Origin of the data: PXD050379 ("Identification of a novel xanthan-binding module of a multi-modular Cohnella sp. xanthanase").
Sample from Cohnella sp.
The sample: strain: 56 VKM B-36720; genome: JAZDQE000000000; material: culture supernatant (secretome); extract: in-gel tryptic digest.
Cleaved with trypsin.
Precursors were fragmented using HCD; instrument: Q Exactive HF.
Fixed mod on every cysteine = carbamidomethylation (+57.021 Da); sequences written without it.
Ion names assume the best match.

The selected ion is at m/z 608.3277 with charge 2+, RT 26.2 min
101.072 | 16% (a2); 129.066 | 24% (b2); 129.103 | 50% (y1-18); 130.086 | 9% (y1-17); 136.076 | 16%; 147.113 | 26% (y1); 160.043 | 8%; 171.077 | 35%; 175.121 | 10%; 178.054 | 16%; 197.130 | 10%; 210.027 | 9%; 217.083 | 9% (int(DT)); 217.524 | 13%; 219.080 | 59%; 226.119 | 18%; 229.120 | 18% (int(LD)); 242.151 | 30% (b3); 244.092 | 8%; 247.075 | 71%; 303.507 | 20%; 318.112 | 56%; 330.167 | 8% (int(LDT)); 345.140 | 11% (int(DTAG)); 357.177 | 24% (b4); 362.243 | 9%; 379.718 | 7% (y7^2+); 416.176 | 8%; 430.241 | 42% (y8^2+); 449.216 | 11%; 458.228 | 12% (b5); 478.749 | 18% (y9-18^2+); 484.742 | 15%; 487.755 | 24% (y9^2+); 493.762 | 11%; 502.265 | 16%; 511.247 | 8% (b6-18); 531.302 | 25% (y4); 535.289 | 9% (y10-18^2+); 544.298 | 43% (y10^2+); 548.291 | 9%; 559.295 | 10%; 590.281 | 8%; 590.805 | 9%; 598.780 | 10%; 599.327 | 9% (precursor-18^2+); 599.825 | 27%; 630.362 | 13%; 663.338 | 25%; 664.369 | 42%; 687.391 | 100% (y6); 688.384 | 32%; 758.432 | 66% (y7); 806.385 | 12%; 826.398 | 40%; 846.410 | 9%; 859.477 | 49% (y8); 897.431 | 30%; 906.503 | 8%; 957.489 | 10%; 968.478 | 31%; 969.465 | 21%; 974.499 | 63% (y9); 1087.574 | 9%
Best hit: GALDTAGVNNRK
Probability: 0.99
Elemental formula: C49H86N18O18 | Precursor mass error: +3.4 ppm | Intensity explained: 47% | Bond coverage: 7 of 11 | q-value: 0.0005 | Order not fixed by the main ion series: G1-A2, G7-V8, N9-R11